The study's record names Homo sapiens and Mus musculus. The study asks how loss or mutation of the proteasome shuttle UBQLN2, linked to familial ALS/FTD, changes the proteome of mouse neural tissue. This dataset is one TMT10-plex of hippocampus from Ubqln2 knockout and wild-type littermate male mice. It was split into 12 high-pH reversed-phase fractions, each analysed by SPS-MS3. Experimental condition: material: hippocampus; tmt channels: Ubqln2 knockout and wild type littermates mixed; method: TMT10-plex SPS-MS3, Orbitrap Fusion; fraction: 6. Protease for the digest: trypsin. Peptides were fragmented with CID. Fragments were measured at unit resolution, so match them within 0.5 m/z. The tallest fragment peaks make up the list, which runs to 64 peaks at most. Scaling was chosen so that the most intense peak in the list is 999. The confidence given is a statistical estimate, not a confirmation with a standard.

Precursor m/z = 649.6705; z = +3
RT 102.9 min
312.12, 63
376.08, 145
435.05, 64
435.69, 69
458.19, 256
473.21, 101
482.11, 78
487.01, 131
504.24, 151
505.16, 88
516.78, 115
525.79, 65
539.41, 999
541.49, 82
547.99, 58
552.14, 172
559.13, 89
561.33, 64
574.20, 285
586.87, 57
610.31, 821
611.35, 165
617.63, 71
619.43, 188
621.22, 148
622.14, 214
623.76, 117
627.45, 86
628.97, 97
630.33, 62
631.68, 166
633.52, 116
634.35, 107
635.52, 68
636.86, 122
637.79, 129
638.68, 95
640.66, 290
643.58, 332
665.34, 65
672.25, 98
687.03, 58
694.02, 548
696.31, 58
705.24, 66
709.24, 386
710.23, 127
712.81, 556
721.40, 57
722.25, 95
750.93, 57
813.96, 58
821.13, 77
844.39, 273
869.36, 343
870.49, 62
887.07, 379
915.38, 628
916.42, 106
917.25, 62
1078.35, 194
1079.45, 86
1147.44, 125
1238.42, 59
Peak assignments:
- 312.12: y2
- 482.11: y4
- 610.31: y6
- 709.24: y7
- 869.36: y8
- 435.69: y8^2
- 516.78: y9^2
- 552.14: y10^2
- 458.19: b2
- 559.13: b3
- 672.25: b4
- 844.39: b6
- 915.38: b7
- 1078.35: b8
- 1238.42: b9
- 705.24: b11^2
- 887.07: b15^2
- 539.41: y5 or b8^2
- 643.58: p-18^3
- 611.35: y6+i
- 710.23: y7+i
- 870.49: y8+i
- 916.42: b7+i
- 1079.45: b8+i
Ranking:
1) (+229.16)-VETIGDAYC(+57.02)VAGGLHR (confidence 99%)
Monoisotopic mass: 1945.9883 Da; Mass error: +0.7 ppm; Share of listed intensity explained: 54%; Backbone bonds with an ion: 12 of 15; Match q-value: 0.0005; Protein match: Guanylate cyclase soluble subunit alpha-1 (Gucy1a1, Q9ERL9); Protein positions: 525-540; Neutral mass: 1945.990 Da; Residues whose order the peaks leave open: V1-E2, G5-D6, G13-L14